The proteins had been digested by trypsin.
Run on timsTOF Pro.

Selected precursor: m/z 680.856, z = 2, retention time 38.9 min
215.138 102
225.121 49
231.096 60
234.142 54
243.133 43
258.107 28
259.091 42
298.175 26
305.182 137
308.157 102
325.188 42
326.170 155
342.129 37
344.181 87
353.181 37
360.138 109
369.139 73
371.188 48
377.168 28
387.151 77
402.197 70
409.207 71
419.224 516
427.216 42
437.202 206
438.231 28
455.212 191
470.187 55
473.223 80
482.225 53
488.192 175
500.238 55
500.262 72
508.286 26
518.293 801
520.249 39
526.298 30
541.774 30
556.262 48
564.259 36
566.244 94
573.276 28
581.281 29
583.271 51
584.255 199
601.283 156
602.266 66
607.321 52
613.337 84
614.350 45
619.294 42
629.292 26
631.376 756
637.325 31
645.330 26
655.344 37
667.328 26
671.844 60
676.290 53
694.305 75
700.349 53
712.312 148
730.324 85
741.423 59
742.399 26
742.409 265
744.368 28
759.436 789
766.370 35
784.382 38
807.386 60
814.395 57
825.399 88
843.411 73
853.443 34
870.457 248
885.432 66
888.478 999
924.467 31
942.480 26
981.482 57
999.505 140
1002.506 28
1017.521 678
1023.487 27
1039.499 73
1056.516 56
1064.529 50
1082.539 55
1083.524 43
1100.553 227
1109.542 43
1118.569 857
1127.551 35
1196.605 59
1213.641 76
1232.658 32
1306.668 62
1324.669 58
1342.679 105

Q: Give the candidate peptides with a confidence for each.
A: ELTEEQIVNASK (prob. 99%)

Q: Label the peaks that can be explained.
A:
234.142,y2
305.182,y3
419.224,y4
518.293,y5
631.376,y6
759.436,y7
888.478,y8
1017.521,y9
1118.569,y10
243.133,b2
344.181,b3
473.223,b4
602.266,b5
730.324,b6
843.411,b7
942.480,b8
1056.516,b9
1127.551,b10
402.197,y4-NH3
614.350,y6-NH3
741.423,y7-H2O
742.409,y7-NH3
999.505,y9-H2O
500.262,y9-H2O 2+
1100.553,y10-H2O
1213.641,y11-H2O
607.321,y11-H2O 2+
225.121,b2-H2O
326.170,b3-H2O
455.212,b4-H2O
584.255,b5-H2O
712.312,b6-H2O
825.399,b7-H2O
924.467,b8-H2O
1039.499,b9-NH3
1109.542,b10-H2O
215.138,a2
671.844,prec-H2O 2+
231.096,int(TE)
258.107,int(EQ)
259.091,int(EE)
342.129,int(TEE-H2O)
360.138,int(TEE)
369.139,int(EEQ-H2O)
387.151,int(EEQ)
500.238,int(EEQI)

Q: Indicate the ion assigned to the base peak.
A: The peak at m/z 888.478 belongs to y8, i.e. the last 8 residues (EQIVNASK), charge 1+.